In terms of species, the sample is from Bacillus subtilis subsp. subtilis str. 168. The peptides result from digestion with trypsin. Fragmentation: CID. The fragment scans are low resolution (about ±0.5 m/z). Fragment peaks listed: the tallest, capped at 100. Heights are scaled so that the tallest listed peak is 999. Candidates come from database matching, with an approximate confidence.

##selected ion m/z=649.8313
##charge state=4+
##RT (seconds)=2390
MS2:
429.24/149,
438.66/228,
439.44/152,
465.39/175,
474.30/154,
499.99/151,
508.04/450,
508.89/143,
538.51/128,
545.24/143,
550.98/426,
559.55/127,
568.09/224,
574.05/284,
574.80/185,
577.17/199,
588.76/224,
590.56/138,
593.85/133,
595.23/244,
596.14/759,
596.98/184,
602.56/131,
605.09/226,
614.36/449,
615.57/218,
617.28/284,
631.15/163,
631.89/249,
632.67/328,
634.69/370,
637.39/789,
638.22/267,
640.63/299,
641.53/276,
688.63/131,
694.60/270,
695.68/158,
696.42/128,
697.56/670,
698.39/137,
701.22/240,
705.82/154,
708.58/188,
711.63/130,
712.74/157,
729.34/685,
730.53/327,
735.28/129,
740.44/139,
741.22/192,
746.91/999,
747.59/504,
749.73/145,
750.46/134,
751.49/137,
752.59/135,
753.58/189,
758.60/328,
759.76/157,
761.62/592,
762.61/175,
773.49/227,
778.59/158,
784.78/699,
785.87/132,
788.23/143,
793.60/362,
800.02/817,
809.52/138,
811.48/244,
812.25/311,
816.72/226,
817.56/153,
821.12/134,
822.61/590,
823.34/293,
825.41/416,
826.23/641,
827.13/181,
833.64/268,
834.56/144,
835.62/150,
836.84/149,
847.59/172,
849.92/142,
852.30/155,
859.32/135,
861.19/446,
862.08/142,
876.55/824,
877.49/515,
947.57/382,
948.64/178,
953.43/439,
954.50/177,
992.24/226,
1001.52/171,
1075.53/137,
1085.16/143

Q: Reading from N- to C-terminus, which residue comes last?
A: That is lysine (K).

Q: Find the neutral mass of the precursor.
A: A neutral mass of 2595.296 Da follows from (m/z − 1.00728) × 4.

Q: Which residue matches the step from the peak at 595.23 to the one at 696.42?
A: The two peaks differ by 101.19; this matches threonine (T), residue mass 101.05.

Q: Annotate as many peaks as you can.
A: y4 at 429.24 | y6 +AN at 614.36 | y7 +D at 729.34 | y8 +F at 876.55 | y9 +A at 947.57 | y10 +Q at 1075.53 | y13++ +ALQ at 694.60 | y14++ +Q at 758.60 | y18+++ at 634.69 | y19++ +T at 1001.52 | y21+++ +HV at 746.91 | y22+++ +I at 784.78 | b5 at 595.23 | b6 +T at 696.42 | b9 +DAA at 953.43 | b13++ at 697.56 | b14++ +Q at 761.62 | b14+++ at 508.04 | b15++ +Q at 825.41 | b16++ +A at 861.19 | b18++ +FD at 992.24 | y15++ or y23+++ at 822.61 | y7 iso1 at 730.53 | y8 iso1 at 877.49 | y9 iso1 at 948.64 | b9 iso1 at 954.50

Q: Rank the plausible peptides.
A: {"MNIHVTDAAKQALQQAFDANPGKK": "99%"}

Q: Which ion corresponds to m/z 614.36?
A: The ion observed at m/z 614.36 is y6. It represents the last 6 residues (ANPGKK), charge 1+.

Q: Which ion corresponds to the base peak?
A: m/z 746.91, ion y21+++, the last 21 residues (HVTDAAKQALQQAFDANPGKK), charge 3+.